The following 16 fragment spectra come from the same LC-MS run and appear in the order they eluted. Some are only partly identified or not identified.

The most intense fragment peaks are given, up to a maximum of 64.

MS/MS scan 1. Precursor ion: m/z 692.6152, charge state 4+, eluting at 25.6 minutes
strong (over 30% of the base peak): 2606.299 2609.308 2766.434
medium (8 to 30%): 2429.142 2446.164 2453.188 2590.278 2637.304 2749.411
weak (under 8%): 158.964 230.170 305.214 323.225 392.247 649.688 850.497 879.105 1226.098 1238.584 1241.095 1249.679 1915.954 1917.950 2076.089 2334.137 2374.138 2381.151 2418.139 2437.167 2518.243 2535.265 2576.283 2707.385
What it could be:
1. (+304.21)-SAGGDENK(+304.21)ENERPSAGSK(+304.21) with a sodium ion in place of a proton (+21.982 Da); the site is not settled, probability 40%
2. something else, probability 60%
Assigned peaks: 305.21 [cleaved tag]; 392.25 [b1]; 649.69 [y12^3]; 850.50 [y6]; 1249.68 [y9]; 1917.95 [b12]; 2076.09 [y13]

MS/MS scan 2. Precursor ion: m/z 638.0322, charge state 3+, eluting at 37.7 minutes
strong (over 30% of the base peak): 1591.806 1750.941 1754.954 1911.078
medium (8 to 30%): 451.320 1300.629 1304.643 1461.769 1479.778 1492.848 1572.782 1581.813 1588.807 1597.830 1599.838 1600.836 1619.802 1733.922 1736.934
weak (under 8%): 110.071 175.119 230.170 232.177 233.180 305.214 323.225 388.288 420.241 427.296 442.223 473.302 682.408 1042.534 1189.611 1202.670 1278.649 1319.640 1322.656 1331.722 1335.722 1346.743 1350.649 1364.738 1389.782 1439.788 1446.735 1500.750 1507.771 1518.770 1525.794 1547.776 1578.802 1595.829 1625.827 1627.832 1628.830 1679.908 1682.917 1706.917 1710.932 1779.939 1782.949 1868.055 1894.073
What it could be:
1. (+304.21)-DETLK(+304.21)EDK(+304.21) with a sodium ion in place of a proton (+21.982 Da) (unlocalised), probability 35%
2. something else, probability 65%
Assigned peaks: 305.21 [cleaved tag]; 420.24 [b1]; 451.32 [y1]; 682.41 [y6^2]; 1346.74 [b6]; 1461.77 [b7]; 1492.85 [y7]

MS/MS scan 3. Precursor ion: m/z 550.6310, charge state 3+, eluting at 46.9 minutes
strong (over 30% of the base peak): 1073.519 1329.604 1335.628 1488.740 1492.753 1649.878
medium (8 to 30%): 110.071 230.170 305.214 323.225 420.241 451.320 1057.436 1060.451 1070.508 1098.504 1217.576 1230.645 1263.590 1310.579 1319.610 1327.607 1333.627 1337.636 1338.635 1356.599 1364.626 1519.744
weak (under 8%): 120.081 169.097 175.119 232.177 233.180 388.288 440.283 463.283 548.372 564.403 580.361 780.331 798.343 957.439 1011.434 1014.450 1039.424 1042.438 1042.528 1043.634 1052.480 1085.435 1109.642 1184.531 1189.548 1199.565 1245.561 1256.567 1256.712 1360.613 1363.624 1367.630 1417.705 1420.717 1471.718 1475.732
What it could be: not identified

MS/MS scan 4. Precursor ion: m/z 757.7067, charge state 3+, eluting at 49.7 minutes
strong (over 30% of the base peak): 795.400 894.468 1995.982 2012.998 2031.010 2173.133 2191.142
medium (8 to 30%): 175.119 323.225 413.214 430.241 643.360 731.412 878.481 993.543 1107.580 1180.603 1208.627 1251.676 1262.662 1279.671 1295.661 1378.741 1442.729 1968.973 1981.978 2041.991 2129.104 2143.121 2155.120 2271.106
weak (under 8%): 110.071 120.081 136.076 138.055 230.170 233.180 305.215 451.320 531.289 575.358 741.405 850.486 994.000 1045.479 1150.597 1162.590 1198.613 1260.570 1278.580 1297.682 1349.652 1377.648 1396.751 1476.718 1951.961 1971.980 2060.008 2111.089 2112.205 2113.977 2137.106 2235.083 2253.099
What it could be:
1. (+304.21)-NRSS(+79.97)FSTNVVYTTPGTR, probability 55%
2. (+304.21)-NRS(+79.97)SFSTNVVYTTPGTR, probability 40%
The peaks do not settle the modification site.
Assigned peaks under the best match: 120.08 [immonium F]; 136.08 [immonium Y]; 175.12 [y1]; 305.22 [cleaved tag]; 413.21 [y4-NH3]; 430.24 [y4]; 531.29 [y5]; 575.36 [b2]; 731.41 [b4-H3PO4]; 795.40 [y7]; 878.48 [b5-H3PO4]; 894.47 [y8]; 993.54 [y9]; 1045.48 [b6-H2O]; 1107.58 [y10]; 1180.60 [b8-H3PO4]; 1208.63 [y11]; 1260.57 [b8-H2O]; 1278.58 [b8]; 1279.67 [b9-H3PO4]; 1295.66 [y12]; 1349.65 [a9]; 1377.65 [b9]; 1378.74 [b10-H3PO4]; 1442.73 [y13]; 1476.72 [b10]; 2271.11 [precursor]

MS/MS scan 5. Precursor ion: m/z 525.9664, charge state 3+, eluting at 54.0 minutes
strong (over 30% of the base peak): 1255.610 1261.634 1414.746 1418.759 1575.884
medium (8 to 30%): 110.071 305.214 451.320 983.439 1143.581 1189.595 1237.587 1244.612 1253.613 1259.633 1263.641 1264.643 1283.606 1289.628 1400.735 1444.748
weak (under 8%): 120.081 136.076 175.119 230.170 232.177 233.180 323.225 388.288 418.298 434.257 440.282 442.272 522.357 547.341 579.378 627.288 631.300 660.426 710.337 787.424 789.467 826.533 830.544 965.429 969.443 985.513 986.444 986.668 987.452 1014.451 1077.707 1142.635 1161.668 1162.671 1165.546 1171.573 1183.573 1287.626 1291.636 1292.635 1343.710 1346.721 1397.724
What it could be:
1. (+304.21)-ELLENAEK(+304.21) with a sodium ion in place of a proton (+21.982 Da); the site is not settled, probability 35%
2. something else, probability 65%
Assigned peaks: 305.21 [cleaved tag]; 434.26 [b1]; 451.32 [y1]; 547.34 [b2]; 660.43 [b3]; 787.42 [y4]; 789.47 [b4]; 1142.64 [y7]; 1575.88 [precursor]

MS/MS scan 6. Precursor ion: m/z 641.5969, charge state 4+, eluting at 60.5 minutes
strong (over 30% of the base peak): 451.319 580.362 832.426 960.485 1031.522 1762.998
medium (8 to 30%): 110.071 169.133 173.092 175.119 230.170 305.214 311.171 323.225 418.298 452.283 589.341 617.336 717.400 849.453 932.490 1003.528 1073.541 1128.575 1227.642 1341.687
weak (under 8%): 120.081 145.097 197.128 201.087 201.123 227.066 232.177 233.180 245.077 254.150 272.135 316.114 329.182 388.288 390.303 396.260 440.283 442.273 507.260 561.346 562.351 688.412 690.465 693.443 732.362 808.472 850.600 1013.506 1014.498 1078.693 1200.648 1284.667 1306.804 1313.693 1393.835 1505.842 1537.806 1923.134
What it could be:
1. (+304.21)-FHQDQAPVGGLTAEDIEK(+304.21), probability 99%
Assigned peaks: 110.07 [immonium H]; 120.08 [immonium F]; 145.10 [int TA-CO]; 169.13 [int PV-CO]; 173.09 [int TA]; 197.13 [int PV]; 201.09 [int AE]; 227.07 [int ED-H2O]; 245.08 [int ED]; 254.15 [int PVG]; 305.21 [cleaved tag]; 311.17 [int PVGG]; 316.11 [int AED]; 329.18 [int GGLT]; 451.32 [y1]; 452.28 [b1]; 507.26 [b6-H2O^2]; 561.35 [a2]; 562.35 [y2-H2O]; 580.36 [y2]; 589.34 [b2]; 693.44 [y3]; 717.40 [b3]; 808.47 [y4]; 832.43 [b4]; 932.49 [a5]; 960.49 [b5]; 1003.53 [a6]; 1013.51 [b6-H2O]; 1014.50 [b6-NH3]; 1031.52 [b6]; 1128.58 [b7]; 1227.64 [b8]; 1284.67 [b9]; 1313.69 [a10]; 1341.69 [b10]; 1537.81 [b12-H2O]

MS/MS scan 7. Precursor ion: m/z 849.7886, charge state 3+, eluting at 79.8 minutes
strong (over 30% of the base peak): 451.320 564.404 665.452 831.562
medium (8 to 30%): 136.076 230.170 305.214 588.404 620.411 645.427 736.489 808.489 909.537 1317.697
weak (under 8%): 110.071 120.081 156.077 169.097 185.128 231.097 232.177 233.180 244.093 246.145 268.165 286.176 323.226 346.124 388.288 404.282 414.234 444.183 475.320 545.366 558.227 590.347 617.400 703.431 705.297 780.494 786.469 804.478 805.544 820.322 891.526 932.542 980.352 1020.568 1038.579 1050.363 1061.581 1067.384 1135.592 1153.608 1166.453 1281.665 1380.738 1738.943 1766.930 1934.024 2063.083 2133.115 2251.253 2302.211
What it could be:
1. (+304.21)-VGELTQEANALAAGHPAQAPAIN, probability 90%
Assigned peaks: 110.07 [immonium H]; 246.15 [y2]; 305.21 [cleaved tag]; 404.28 [b1]; 414.23 [y4]; 590.35 [b3]; 703.43 [b4]; 786.47 [b5-H2O]; 804.48 [b5]; 932.54 [b6]; 1061.58 [b7]; 1317.70 [b10]; 1738.94 [a15]; 1766.93 [b15]; 2063.08 [b18]; 2302.21 [b21]

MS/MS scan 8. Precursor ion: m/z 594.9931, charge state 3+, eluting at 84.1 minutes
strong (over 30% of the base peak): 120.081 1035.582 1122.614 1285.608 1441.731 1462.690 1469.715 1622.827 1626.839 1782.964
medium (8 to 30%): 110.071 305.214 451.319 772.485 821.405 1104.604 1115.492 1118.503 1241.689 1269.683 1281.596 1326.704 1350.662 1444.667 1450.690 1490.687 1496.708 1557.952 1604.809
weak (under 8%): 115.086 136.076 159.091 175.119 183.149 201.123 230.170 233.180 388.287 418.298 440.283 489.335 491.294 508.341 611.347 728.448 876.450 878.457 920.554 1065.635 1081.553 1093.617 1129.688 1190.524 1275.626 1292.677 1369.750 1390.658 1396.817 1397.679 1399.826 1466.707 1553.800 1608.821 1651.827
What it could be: no reliable match

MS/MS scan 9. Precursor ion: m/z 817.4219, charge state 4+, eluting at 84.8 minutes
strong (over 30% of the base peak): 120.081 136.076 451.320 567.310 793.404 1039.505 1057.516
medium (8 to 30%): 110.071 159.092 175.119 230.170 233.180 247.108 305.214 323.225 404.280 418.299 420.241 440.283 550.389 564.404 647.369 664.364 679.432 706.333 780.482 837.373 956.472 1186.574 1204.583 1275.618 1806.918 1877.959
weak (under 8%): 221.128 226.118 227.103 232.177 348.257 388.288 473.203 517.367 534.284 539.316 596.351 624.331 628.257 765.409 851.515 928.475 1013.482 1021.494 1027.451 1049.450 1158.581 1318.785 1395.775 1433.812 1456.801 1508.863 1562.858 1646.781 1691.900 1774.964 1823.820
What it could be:
1. (+304.21)-DNGN(+0.98)MPDVPSHPQEPLGPSLEWLK(+304.21), probability 40%
2. (+304.21)-DNGN(+0.98)MPDVPSHPQEPLGPSLEWIK(+304.21), probability 40%
3. (+304.21)-DN(+0.98)GNMPDVPSHPQEPLGPSLEWLK(+304.21), probability 10%
Assigned peaks under the best match: 110.07 [immonium H]; 159.09 [immonium W]; 305.21 [cleaved tag]; 420.24 [b1]; 451.32 [y1]; 534.28 [b2]; 564.40 [y2]; 706.33 [b4]; 837.37 [b5]; 1049.45 [b7]; 1823.82 [b14]

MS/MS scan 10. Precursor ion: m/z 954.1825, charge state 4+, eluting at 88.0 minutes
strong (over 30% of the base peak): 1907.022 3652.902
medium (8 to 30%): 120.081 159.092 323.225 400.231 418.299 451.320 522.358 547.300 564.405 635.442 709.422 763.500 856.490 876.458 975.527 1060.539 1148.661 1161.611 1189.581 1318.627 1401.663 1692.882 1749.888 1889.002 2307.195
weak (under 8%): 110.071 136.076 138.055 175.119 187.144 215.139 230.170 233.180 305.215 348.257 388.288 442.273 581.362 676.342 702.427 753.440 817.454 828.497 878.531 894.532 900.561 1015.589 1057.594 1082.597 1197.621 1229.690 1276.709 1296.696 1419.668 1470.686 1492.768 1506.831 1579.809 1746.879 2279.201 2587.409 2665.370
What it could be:
1. (+304.21)-HLFDQDEETC(+57.02)WNSDQGPC(+57.02)QWVSLEFPQR picked at isotope +1, probability 98%
Assigned peaks: 110.07 [immonium H]; 120.08 [immonium F]; 159.09 [immonium W]; 175.12 [y1]; 305.22 [cleaved tag]; 400.23 [y3]; 442.27 [b1]; 547.30 [y4]; 676.34 [y5]; 702.43 [b3]; 817.45 [b4]; 876.46 [y7]; 975.53 [y8]; 1060.54 [b6]; 1161.61 [y9]; 1189.58 [b7]; 1318.63 [b8]; 1401.66 [b9-H2O]; 1419.67 [b9]

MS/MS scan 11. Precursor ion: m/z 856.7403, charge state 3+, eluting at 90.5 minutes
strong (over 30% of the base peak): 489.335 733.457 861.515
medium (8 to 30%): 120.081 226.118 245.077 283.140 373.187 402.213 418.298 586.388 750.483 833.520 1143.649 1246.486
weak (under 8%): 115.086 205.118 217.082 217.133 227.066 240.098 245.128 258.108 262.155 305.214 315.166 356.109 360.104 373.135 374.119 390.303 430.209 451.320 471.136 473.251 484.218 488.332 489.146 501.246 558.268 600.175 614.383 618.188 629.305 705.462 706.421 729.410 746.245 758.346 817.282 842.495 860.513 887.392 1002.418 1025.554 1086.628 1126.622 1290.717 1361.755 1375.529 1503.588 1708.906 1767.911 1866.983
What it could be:
1. (+304.21)-LAPFQPQGFAGAEEDEDEQVS, probability 99%
Assigned peaks: 120.08 [immonium F]; 205.12 [y2]; 217.08 [int ED-CO]; 217.13 [int PF-CO]; 226.12 [int QP]; 227.07 [int ED-H2O]; 240.10 [int EQ-H2O]; 245.08 [int ED]; 245.13 [int PF]; 258.11 [int EQ]; 283.14 [int PQG]; 305.21 [cleaved tag]; 315.17 [y3-H2O]; 356.11 [int EED-H2O]; 360.10 [int DED]; 373.14 [int DEQ]; 373.19 [int PFQ]; 374.12 [int EED]; 390.30 [a1]; 418.30 [b1]; 430.21 [int PQGF]; 489.15 [int EDED]; 489.34 [b2]; 501.25 [int FQPQ]; 558.27 [int PQGFAG]; 586.39 [b3]; 705.46 [a4]; 733.46 [b4]; 833.52 [a5]; 861.52 [b5]; 1086.63 [b7]; 1126.62 [b8-NH3]; 1143.65 [b8]; 1290.72 [b9]; 1361.76 [b10]

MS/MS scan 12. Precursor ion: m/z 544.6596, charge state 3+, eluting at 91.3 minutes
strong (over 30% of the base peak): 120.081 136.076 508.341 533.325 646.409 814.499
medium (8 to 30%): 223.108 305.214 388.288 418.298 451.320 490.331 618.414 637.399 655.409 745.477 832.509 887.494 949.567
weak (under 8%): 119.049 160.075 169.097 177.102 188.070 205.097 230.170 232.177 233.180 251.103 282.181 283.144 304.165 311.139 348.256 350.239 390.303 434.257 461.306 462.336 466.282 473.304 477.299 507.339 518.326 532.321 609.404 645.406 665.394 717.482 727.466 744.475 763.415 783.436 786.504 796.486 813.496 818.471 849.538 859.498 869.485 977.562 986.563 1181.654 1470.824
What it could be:
1. (+304.21)-LDLVS(-18.01)YFGK(+304.21), probability 90%
Assigned peaks: 120.08 [immonium F]; 136.08 [immonium Y]; 169.10 [int VS(-18.01)]; 177.10 [int FG-CO]; 205.10 [int FG]; 282.18 [int LVS(-18.01)]; 283.14 [int YF-CO]; 305.21 [cleaved tag]; 311.14 [int YF]; 390.30 [a1]; 418.30 [b1]; 451.32 [y1]; 490.33 [y2-H2O]; 508.34 [y2]; 533.33 [b2]; 618.41 [a3]; 637.40 [y3-H2O]; 646.41 [b3]; 655.41 [y3]; 717.48 [a4]; 727.47 [b4-H2O]; 745.48 [b4]; 786.50 [a5]; 796.49 [b5-H2O]; 814.50 [b5]; 818.47 [y4]; 869.49 [y5-H2O]; 887.49 [y5]; 949.57 [a6]; 977.56 [b6]; 986.56 [y6]; 1181.65 [b8]

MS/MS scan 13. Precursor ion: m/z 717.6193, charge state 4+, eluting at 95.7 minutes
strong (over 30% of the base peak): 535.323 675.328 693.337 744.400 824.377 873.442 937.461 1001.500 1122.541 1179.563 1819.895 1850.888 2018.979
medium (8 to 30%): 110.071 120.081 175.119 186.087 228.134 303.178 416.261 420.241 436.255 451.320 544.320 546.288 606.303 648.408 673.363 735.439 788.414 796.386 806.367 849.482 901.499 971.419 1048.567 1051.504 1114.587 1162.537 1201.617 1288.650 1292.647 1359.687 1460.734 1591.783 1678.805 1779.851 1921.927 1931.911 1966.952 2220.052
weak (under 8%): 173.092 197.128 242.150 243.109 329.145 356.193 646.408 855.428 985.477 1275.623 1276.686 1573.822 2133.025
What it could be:
1. (+304.21)-MVISNPAATHQDIDFLIEEIER, carrying a sodium ion in place of a proton (+21.982 Da) at an undetermined site, probability 90%
Assigned peaks: 110.07 [immonium H]; 120.08 [immonium F]; 175.12 [y1]; 436.26 [b1]; 535.32 [b2]; 546.29 [y4]; 606.30 [int PAATHQ]; 648.41 [b3]; 675.33 [y5]; 735.44 [b4]; 788.41 [y6]; 849.48 [b5]; 901.50 [y7]; 1048.57 [y8]; 1276.69 [y10]; 1591.78 [b12]; 1678.81 [y13]; 1779.85 [y14]; 1819.90 [b14]; 1850.89 [y15]; 1921.93 [y16]; 1966.95 [b15]; 2018.98 [y17]; 2133.03 [y18]; 2220.05 [y19]

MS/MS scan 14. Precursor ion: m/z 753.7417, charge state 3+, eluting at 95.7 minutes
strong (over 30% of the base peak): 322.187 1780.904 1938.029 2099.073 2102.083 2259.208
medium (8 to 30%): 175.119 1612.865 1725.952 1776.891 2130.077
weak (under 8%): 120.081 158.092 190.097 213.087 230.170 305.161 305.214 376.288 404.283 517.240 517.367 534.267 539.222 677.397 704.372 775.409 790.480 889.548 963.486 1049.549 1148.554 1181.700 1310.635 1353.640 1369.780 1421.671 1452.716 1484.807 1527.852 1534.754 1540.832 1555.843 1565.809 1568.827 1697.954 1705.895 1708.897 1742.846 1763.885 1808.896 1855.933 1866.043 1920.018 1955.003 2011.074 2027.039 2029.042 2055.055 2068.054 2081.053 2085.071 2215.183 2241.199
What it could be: unidentified

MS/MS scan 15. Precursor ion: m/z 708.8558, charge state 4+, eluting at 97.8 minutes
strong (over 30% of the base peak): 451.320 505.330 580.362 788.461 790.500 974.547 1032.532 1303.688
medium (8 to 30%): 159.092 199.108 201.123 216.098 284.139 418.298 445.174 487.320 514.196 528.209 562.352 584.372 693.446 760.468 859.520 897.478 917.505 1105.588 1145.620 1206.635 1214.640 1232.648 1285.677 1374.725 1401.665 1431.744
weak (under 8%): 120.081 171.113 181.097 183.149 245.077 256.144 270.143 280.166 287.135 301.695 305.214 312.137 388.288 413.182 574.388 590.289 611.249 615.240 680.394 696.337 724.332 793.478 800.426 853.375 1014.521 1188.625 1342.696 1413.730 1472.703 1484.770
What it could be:
1. (+304.21)-LSPWEDLSQAPTMDS(+79.97)PLEK(+304.21), probability 99%
Assigned peaks: 159.09 [immonium W]; 171.11 [int PT-CO]; 181.10 [int PT-H2O]; 199.11 [int PT]; 201.12 [int LS]; 216.10 [int SQ]; 245.08 [int ED]; 256.14 [int PW-CO]; 270.14 [int APT]; 284.14 [int PW]; 287.14 [int SQA]; 305.21 [cleaved tag]; 413.18 [int PWE]; 418.30 [b1]; 445.17 [int PTMD]; 451.32 [y1]; 487.32 [b2-H2O]; 505.33 [b2]; 528.21 [int PWED]; 562.35 [y2-H2O]; 574.39 [a3]; 580.36 [y2]; 584.37 [b3-H2O]; 693.45 [y3]; 760.47 [a4]; 788.46 [b4]; 790.50 [y4]; 859.52 [y5-H3PO4]; 917.51 [b5]; 974.55 [y6-H3PO4]; 1014.52 [b6-H2O]; 1032.53 [b6]; 1105.59 [y7-H3PO4]; 1145.62 [b7]; 1206.64 [y8-H3PO4]; 1214.64 [b8-H2O]; 1232.65 [b8]; 1303.69 [y9-H3PO4]; 1342.70 [b9-H2O]; 1374.73 [y10-H3PO4]; 1401.67 [y9]; 1413.73 [b10-H2O]; 1431.74 [b10]; 1472.70 [y10]

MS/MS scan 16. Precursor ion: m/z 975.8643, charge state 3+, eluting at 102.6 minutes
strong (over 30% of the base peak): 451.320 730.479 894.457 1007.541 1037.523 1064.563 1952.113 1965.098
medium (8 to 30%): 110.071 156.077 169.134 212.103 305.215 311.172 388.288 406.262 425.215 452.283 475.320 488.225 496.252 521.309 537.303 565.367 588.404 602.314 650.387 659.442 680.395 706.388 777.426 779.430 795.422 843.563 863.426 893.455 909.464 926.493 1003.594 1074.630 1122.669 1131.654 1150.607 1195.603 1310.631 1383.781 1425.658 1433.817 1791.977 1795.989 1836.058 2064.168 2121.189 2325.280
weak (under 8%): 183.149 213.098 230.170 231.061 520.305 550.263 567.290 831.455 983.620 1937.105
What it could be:
1. (+304.21)-GLIAAIC(+57.02)AGPTALLAHEVGFGC(+47.98)K(+304.21), probability 90%
Assigned peaks: 110.07 [immonium H]; 305.22 [cleaved tag]; 451.32 [y1]; 475.32 [b2]; 588.40 [b3]; 602.31 [y2]; 659.44 [b4]; 730.48 [b5]; 843.56 [b6]; 863.43 [y5]; 1003.59 [b7]; 1074.63 [b8]; 1131.65 [b9]

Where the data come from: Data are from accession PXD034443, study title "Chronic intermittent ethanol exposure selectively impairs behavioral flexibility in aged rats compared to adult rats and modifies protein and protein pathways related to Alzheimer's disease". The sample under study is from Rattus norvegicus. Sample conditions: material: hippocampus; time: aged (70 weeks old at start); tmt mix: ethanol gavage and water gavage rats; fraction: 20. The proteins had been digested by trypsin. The mass spectrometer was Q Exactive HF.